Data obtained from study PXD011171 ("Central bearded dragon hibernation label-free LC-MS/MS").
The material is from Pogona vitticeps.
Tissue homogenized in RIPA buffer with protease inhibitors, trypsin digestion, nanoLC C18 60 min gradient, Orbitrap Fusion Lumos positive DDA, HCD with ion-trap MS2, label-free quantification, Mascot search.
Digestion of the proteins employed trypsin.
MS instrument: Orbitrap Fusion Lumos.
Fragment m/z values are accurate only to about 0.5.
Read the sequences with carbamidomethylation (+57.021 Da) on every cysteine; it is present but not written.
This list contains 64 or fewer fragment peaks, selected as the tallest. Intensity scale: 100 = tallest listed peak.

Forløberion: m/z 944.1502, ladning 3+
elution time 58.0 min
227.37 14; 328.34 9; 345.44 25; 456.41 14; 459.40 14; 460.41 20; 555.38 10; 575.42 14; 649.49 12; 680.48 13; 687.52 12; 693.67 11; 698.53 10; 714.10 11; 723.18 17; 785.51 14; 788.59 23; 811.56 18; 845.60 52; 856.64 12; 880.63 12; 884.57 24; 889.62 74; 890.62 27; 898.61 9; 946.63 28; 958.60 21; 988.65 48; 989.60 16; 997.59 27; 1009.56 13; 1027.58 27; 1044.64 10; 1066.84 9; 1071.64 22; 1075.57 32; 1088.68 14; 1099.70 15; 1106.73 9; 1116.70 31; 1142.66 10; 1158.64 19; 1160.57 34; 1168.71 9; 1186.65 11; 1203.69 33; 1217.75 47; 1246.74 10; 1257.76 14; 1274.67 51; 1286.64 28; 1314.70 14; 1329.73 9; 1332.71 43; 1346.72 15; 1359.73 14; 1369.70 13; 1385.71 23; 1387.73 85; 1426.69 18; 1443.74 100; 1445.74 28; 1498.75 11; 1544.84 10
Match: SSISHSVLSEMQVIEQETPVTAKSSR (0.99)
Modifications: none; Chemical formula: C118H200N34O44S; Monoisotopic mass: 2829.4178 Da; Matched intensity: 36%; Bond coverage: 15 of 25; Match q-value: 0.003; Protein match: ADP-ribosylation factor GTPase-activating protein 2 (ARFGAP2, A0A6J0U4D5); Precursor neutral mass: 2829.429 Da
Peak annotations:
ion	m/z
y4-H2O	459.40
y6	649.49
b13²⁺	693.67
b7	698.53
b8	811.56
y8	845.60
b9	898.61
y9	946.63
b10-H2O	1009.56
b10	1027.58
y10	1075.57
y20²⁺	1116.70
b11	1158.64
y21²⁺	1160.57
b22-H2O²⁺	1168.71
y11-NH3	1186.65
y11	1203.69
b12	1286.64
y12-H2O	1314.70
y12	1332.71
b13	1385.71
y13	1445.74
b14	1498.75
y14	1544.84